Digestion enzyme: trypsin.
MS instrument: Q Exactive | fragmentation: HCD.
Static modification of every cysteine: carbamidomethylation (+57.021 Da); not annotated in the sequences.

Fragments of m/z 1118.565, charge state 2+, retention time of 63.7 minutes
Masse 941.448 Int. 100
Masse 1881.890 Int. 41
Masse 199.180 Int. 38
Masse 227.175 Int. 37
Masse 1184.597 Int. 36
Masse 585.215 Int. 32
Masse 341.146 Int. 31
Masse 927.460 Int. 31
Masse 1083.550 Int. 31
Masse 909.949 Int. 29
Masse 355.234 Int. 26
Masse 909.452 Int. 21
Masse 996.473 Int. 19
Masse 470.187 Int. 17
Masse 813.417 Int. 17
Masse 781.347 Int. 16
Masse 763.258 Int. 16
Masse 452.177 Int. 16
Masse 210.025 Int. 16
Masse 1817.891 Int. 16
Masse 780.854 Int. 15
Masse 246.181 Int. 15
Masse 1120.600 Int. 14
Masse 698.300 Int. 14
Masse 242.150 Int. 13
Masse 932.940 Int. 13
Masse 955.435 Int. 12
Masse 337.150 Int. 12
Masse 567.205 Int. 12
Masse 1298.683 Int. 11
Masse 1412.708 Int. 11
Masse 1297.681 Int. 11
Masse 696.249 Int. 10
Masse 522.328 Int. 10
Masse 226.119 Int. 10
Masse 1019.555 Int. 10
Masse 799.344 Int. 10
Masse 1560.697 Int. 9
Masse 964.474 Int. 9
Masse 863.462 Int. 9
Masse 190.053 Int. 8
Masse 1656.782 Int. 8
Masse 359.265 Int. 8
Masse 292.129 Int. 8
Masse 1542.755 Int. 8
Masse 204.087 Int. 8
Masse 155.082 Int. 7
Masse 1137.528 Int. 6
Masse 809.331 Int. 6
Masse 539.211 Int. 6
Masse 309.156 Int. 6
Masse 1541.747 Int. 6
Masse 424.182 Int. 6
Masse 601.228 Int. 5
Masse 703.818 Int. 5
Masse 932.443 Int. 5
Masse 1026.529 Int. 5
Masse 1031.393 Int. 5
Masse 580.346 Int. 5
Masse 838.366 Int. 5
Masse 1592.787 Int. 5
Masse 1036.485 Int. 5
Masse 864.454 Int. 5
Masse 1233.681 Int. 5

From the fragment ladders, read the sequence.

Given a precursor m/z of 1118.565 and a charge of 2+, the neutral mass equals 2235.115 Da.

y ions: C-terminus first, starting mass water plus a proton (19.018):
y2 246.181: +227.163 = a gap consistent with K + V
y3 359.265: +113.084 = L/I
y4 522.328: +163.063 = Y
y ion 813.417: +291.089 = a gap consistent with C(+57.02) + M
y ion 927.460: +114.043 = N
y ion 1026.529: +99.069 = V
y ion 1083.550: +57.021 = G
y ion 1184.597: +101.047 = T
y ion 1297.681: +113.084 = L/I
y ion 1412.708: +115.027 = D
y ion 1541.747: +129.039 = E
y ion 1656.782: +115.035 = D
y ion 1881.890: +225.108 = a gap consistent with P + Q
How far from the last y ion to MH+? 354.23 = an unassigned stretch

Series: b; read from: N-terminus; start: a proton (1.007):
b2 227.175: +226.168 = perhaps L/I + L/I
b3 355.234: +128.059 = Q
b ion 580.346: +225.112 = a gap consistent with P + Q

What the steps support is [226.168]Q[225.112]DEDLTGVN[291.089]YL[227.163]; they leave the rest open. I and L are not distinguished.

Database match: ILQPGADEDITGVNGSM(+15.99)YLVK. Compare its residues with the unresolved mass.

The gap of 226.168 is IL, calculated 226.168.
The gap of 225.112 is PGA, calculated 225.111.
The gap of 291.089 is GSM(+15.99), calculated 291.089.
The gap of 227.163 is VK, calculated 227.163.
Its calculated mass is 2235.109 Da, and the precursor gives 2235.115.

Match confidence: firm
Marked peaks: 246.18 -> y2, 359.27 -> y3, 522.33 -> y4, 813.42 -> y7, 927.46 -> y8, 1026.53 -> y9, 1083.55 -> y10, 1184.60 -> y11, 1297.68 -> y12, 1412.71 -> y13, 1541.75 -> y14, 1656.78 -> y15, 1881.89 -> y18, 941.45 -> y18(2+), 227.18 -> b2, 355.23 -> b3, 580.35 -> b6, 863.46 -> y8-64, 909.45 -> y8-18, 1019.56 -> y10-64, 1120.60 -> y11-64, 1233.68 -> y12-64, 1592.79 -> y15-64, 1817.89 -> y18-64, 932.44 -> y18-18(2+), 932.94 -> y18-17(2+), 996.47 -> y19-18(2+), 199.18 -> a2, 155.08 -> int. PG, 226.12 -> int. QP, 242.15 -> int. LQ, 341.15 -> int. PGAD, 470.19 -> int. PGADE, 585.22 -> int. PGADED, 1298.68 -> y12+i, 1542.76 -> y14+i